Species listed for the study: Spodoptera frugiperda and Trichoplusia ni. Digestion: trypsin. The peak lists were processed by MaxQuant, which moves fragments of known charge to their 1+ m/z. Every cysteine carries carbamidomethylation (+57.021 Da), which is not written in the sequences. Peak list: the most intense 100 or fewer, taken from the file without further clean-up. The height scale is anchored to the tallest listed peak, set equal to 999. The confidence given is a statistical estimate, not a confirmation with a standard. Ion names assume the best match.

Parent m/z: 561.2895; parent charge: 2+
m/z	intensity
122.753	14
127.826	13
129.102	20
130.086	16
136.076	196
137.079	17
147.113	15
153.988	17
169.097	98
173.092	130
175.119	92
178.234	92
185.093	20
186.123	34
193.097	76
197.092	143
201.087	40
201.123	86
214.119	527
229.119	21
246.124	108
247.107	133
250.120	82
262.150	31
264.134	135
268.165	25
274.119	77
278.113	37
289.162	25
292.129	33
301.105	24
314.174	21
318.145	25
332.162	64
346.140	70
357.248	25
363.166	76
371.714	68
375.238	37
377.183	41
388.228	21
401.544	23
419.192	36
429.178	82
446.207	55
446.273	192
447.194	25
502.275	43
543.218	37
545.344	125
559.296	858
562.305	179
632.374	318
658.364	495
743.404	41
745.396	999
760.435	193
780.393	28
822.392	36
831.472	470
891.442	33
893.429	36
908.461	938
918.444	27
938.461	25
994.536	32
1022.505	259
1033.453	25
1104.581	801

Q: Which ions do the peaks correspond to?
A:
- 175.119: y1 +R
- 289.162: y2 +N
- 388.228: y3 +V
- 502.275: y4 +N
- 559.296: y5 +G
- 658.364: y6 +V
- 745.396: y7 +S
- 908.461: y8 +Y
- 1022.505: y9 +N
- 214.119: b2 +VN
- 377.183: b3 +Y
- 891.442: y8-NH3
- 197.092: b2-NH3
- 446.207: b4-H2O
- 186.123: a2
- 250.120: NY-CO internal
- 278.113: NY internal
- 136.076: Y immonium
- 137.079: Y immonium M+1

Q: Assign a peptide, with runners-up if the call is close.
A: VNYSVGNVNR
Certainty: 0.99
Other possibilities: none found

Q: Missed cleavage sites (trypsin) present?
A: Zero missed sites.

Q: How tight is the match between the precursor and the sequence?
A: We calculate m/z 561.2885, so the error is +1.7 ppm.